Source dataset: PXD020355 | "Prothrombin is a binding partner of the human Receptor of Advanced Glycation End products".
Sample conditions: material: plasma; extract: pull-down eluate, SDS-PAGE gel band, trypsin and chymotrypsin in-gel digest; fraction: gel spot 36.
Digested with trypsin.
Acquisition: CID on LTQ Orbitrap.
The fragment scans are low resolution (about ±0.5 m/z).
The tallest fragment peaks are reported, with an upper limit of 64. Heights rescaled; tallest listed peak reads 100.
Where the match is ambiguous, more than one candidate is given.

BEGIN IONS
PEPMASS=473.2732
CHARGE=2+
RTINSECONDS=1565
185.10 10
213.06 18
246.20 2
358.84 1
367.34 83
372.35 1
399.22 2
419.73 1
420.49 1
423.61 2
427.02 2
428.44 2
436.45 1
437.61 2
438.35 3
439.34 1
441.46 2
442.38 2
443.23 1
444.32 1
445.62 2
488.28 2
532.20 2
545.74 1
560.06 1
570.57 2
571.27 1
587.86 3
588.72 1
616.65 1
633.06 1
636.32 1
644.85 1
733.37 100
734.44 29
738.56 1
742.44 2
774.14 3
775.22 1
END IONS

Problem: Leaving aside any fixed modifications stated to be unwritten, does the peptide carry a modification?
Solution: No.

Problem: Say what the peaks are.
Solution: 733.37 (y6), 367.34 (y6^2), 213.06 (b2 +VL), 185.10 (a2), 734.44 (y6 iso1)

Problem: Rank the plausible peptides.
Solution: VLPNFEVK, 0.99

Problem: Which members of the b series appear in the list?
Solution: b2.

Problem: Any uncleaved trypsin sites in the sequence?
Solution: None were missed.

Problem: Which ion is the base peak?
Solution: The signal at m/z 733.37 corresponds to y6, namely the last 6 residues (PNFEVK), charge 1+.

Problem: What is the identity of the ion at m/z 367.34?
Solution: m/z 367.34 is due to y6^2, that is, the last 6 residues (PNFEVK), charge 2+.